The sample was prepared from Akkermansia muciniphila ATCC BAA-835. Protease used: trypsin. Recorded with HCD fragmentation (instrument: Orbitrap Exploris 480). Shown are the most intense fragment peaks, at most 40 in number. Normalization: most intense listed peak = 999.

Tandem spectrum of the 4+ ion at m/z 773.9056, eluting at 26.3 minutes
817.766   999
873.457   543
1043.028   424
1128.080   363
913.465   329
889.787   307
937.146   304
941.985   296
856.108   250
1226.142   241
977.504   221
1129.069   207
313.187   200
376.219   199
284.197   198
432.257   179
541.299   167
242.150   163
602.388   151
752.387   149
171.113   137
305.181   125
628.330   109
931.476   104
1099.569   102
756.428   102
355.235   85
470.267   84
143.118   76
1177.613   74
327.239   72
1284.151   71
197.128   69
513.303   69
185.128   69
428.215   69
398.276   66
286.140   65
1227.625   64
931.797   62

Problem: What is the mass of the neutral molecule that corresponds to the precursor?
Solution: 3091.593 Da, where the mass equals 4 times (m/z − 1.00728).

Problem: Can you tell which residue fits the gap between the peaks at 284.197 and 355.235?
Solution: Delta = 71.038; match: alanine (A) (residue mass 71.037).

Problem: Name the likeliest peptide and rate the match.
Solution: IGIAATDPVGIMAHPVETIHRHQTDGISR
Match probability: 0.99

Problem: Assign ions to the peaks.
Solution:
- 432.257: y4
- 873.457: y15 2+
- 941.985: y16 2+
- 628.330: y16 3+
- 977.504: y17 2+
- 1043.028: y18 2+
- 1099.569: y19 2+
- 1128.080: y20 2+
- 752.387: y20 3+
- 1177.613: y21 2+
- 1226.142: y22 2+
- 817.766: y22 3+
- 856.108: y23 3+
- 889.787: y24 3+
- 937.146: y26 3+
- 171.113: b2
- 284.197: b3
- 355.235: b4
- 143.118: a2
- 327.239: a4
- 185.128: int. IA
- 197.128: int. PV
- 242.150: int. GIA
- 286.140: int. DGI
- 313.187: int. GIAA

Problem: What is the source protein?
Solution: Putative pre-16S rRNA nuclease (Amuc_1191, B2URD1), residues 17 to 45.

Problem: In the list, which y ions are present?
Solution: y4, y15, y16, y17, y18, y19, y20, y21, y22, y23, y24 and y26.

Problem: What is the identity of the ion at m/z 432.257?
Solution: The ion observed at m/z 432.257 is y4. It represents the last 4 residues (GISR), charge 1+.

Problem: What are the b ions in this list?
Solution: b2, b3 and b4.